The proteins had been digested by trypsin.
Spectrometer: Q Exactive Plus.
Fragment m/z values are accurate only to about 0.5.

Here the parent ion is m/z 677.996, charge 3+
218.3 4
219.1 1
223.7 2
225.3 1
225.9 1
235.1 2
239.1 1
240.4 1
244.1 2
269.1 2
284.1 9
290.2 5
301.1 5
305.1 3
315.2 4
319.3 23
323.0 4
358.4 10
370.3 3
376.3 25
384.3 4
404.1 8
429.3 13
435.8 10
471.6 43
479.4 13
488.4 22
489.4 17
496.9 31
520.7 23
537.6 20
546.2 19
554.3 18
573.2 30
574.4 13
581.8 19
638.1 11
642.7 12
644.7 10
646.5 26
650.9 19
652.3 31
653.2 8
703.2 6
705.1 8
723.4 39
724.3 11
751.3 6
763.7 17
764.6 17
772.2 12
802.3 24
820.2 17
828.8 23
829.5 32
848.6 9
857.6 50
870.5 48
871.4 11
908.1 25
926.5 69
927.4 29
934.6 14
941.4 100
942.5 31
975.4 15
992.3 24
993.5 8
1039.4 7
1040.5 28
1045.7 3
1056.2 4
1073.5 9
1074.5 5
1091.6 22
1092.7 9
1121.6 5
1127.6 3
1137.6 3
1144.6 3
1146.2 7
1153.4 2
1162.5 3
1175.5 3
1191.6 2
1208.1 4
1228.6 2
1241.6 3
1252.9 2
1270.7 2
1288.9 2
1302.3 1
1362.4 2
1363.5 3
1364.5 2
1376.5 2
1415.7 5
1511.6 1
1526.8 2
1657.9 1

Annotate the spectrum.
y(2)+ = 218.3 | y(3)-H2O+ = 301.1 | y(3)+ = 319.3 | b(3)+ = 370.3 | y(4)+ = 376.3 | y(8)++ = 435.8 | y(9)++ = 471.6 | b(8)++ = 496.9 | y(10)++ = 520.7 | b(9)++ = 546.2 | b(10)++ = 581.8 | b(11)-H2O++ = 646.5 | y(12)-H2O++ = 650.9 | y(6)+ = 652.3 | y(6)+ M+1 = 653.2 | y(7)+ = 723.4 | y(7)+ M+1 = 724.3 | b(14)++ = 828.8 | b(15)-H2O++ = 848.6 | b(15)++ = 857.6 | y(8)+ = 870.5 | y(8)+ M+1 = 871.4 | b(16)++ = 908.1 | b(17)-H2O++ = 934.6 | y(9)+ = 941.4 | y(9)+ M+1 = 942.5 | b(8)-NH3+ = 975.4 | y(10)+ = 1040.5 | b(9)-H2O+ = 1073.5 | b(9)-H2O+ M+1 = 1074.5 | b(9)+ = 1091.6 | b(9)+ M+1 = 1092.7 | b(10)-H2O+ = 1144.6 | b(10)+ = 1162.5 | y(13)-H2O+ = 1415.7

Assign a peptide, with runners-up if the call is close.
- QIKDNDDYVAM(ox)AYIGTAK: secure, 99%

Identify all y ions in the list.
y2, y3, y4, y6, y7, y8, y9 and y10.

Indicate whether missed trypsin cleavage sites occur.
1; cleavage was missed after K3.

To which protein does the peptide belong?
Methyl-accepting chemotaxis protein McpC (mcpC, P54576), residues 96 to 113.